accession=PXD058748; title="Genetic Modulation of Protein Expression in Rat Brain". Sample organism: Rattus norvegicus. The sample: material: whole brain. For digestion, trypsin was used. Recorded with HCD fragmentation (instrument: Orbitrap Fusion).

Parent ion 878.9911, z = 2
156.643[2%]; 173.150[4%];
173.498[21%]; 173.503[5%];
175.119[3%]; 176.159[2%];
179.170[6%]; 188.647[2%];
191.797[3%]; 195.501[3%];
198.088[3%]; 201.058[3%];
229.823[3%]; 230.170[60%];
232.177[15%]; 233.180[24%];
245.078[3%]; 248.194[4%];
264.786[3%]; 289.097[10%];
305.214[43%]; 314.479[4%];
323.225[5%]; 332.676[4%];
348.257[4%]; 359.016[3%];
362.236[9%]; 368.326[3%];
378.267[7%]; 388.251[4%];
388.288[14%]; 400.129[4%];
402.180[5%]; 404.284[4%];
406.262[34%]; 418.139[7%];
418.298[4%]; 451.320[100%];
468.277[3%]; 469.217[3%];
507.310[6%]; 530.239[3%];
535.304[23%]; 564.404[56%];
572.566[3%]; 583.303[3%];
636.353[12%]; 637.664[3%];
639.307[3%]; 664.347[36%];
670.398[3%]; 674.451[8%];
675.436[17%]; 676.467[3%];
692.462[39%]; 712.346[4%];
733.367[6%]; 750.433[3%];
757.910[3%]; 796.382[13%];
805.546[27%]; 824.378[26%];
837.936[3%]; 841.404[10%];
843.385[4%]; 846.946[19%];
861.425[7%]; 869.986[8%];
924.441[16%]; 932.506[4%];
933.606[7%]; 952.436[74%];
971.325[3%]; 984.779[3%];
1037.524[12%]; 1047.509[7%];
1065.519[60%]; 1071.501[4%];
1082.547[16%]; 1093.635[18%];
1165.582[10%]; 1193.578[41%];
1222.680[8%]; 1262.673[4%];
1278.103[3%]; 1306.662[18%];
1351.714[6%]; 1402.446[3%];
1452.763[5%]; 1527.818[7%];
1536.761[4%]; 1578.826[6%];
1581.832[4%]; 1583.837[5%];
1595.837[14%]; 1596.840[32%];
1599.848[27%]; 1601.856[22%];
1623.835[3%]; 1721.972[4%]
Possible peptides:
- (+304.21)-TEEC(+57.02)QLQLK(+304.21)	firm
Calculated mass: 1755.9686 Da | Mass error: -0.6 ppm | Intensity explained: 61% | Bond coverage: 8 of 8 | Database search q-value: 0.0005 | Protein: Protein phosphatase 1 regulatory subunit 21 (Ppp1r21, F1LYZ8) | Location: 197-205
Explained peaks: internal C(+57.02)Q at 289.097; whole tag at 305.214; a1 at 378.267; internal EC(+57.02)Q-H2O at 400.129; internal C(+57.02)QL at 402.180; b1 at 406.262; internal EC(+57.02)Q at 418.139; y1 at 451.320; a2 at 507.310; internal C(+57.02)QLQ at 530.239; b2 at 535.304; y2 at 564.404; a3 at 636.353; b3 at 664.347; y3-H2O at 674.451; y3-NH3 at 675.436; y3 at 692.462; a4 at 796.382; y4 at 805.546; b4 at 824.378; precursor-H2O 2+ at 869.986; a5 at 924.441; y5 at 933.606; b5 at 952.436; a6 at 1037.524; b6-H2O at 1047.509; b6 at 1065.519; y6 at 1093.635; a7 at 1165.582; b7 at 1193.578; y7 at 1222.680; b8 at 1306.662; y8 at 1351.714